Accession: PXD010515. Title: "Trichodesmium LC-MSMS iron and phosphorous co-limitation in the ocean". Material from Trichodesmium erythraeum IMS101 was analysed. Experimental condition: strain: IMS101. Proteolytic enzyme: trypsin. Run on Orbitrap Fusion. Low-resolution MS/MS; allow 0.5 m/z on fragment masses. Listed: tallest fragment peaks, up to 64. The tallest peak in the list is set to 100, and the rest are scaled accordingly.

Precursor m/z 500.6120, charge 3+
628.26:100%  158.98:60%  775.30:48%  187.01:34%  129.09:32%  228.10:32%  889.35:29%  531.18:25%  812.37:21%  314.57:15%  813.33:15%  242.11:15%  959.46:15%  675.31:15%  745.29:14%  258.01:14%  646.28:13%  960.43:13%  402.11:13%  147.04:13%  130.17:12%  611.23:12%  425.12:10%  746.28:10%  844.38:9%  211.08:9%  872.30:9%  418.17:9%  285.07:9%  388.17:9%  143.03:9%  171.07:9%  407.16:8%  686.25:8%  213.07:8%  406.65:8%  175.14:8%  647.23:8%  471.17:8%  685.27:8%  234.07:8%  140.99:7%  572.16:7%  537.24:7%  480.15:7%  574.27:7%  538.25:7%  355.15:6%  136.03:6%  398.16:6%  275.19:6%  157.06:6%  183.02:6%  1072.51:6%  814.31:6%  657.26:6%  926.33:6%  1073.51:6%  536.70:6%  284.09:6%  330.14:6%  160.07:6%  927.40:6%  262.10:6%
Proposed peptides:
- DAAAVLFHTADLKK, 0.99
Modifications: none
Formula: C68H110N18O20
Precursor error: -0.1 ppm
Share of listed intensity explained: 31%
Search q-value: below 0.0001
Species: Trichodesmium erythraeum
Residues whose order the peaks leave open: D1-A2, A4-V5, A10-D11
Ion assignments:
| m/z | ion |
|---|---|
| 129.09 | y1-H2O |
| 147.04 | y1 |
| 158.98 | a2 |
| 187.01 | b2 |
| 258.01 | b3 |
| 275.19 | y2 |
| 388.17 | y3 |
| 407.16 | y7^2 |
| 471.17 | y8-H2O^2 |
| 480.15 | y8^2 |
| 537.24 | y9^2 |
| 574.27 | y5 |
| 675.31 | y6 |
| 812.37 | y7 |
| 926.33 | b9 |
| 959.46 | y8 |
| 1072.51 | y9 |